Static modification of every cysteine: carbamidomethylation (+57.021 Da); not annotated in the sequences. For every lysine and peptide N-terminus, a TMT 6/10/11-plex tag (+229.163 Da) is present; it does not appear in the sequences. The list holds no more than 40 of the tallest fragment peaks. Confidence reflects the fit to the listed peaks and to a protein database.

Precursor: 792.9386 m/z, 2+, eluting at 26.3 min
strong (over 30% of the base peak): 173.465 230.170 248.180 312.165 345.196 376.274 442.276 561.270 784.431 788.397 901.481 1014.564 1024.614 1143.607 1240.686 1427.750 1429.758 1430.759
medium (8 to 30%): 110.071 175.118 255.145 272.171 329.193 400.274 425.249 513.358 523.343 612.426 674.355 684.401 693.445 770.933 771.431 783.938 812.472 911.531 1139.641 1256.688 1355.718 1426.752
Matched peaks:
y1: 175.12
y2: 272.17
y3: 329.19
y4: 442.28
y6: 684.40
y8: 911.53
y9: 1024.61
y10: 1139.64
y11: 1240.69
b1: 345.20
b3: 561.27
b4: 674.36
b5: 788.40
b6: 901.48
b7: 1014.56
b8: 1143.61
b9: 1256.69
y2-NH3: 255.15
y3-NH3: 312.17
y4-NH3: 425.25
prec-H2O++: 783.94
prec-NH3++: 784.43
whole tag: 230.17
Candidate peptides: {"DTDINLIEIGPR": "confident"}
PTMs: only the fixed ones; Precursor error: -6.0 ppm; Share of listed intensity explained: 66%; From protein: Brix domain-containing protein (CTHT_0004820, G0RXZ3); Protein's organism: Chaetomium thermophilum; Neutral mass: 1583.863 Da

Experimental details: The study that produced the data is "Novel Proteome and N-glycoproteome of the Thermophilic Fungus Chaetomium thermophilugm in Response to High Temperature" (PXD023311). Source species: Thermochaetoides thermophila. The sample: strain: CGMCC 3.17990; material: mycelium; medium: CCM medium; time: 3 days growth; temperature: 30, 50 and 55 °C mixed in one TMT set; fraction: 10. Proteolysis was carried out with trypsin. MS/MS on Q Exactive Plus, fragmentation by HCD.